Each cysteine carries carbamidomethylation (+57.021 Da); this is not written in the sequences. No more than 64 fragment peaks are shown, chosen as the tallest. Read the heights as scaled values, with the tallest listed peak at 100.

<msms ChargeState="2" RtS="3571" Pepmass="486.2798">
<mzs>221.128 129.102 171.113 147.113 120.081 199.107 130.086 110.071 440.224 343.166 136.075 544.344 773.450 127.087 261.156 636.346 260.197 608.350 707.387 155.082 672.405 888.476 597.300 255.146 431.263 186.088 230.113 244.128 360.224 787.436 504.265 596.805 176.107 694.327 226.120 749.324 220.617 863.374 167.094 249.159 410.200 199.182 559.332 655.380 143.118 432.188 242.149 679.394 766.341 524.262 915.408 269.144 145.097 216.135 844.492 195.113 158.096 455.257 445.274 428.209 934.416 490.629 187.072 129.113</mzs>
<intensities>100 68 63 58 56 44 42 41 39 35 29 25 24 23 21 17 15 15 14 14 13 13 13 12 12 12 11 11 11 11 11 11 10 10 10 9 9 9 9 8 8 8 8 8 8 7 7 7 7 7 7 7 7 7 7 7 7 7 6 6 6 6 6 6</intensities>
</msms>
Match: (+26)-TATQLAVNK [fairly high, 85%]; else something else [very low, 15%]
PTMs: an acetaldehyde adduct on the N-terminus
Monoisotopic mass: 970.5447 Da
Precursor mass error: +0.3 ppm
Cleavages seen: 8 of 8
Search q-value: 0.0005
Taxon: Mus musculus
Neutral mass: 970.545 Da
Assignments: {"129.10": "y1-H2O", "171.11": "a2", "147.11": "y1", "199.11": "b2", "130.09": "y1-NH3", "544.34": "y5", "773.45": "y7", "261.16": "y2", "672.41": "y6", "431.26": "y4", "244.13": "y2-NH3", "360.22": "y3", "410.20": "b4-H2O", "655.38": "y6-NH3", "216.14": "y4²⁺", "844.49": "y8", "428.21": "b4"}

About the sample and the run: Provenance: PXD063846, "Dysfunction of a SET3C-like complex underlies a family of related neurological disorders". In terms of species, the sample is from Mus musculus. Sample details: strain: Flp-In T-REx 293; material: cells; genotype: TBLR1 knockout; treatment: bait: wild-type TBLR1-mCherry. Enzyme: trypsin. Fragmentation was carried out by HCD.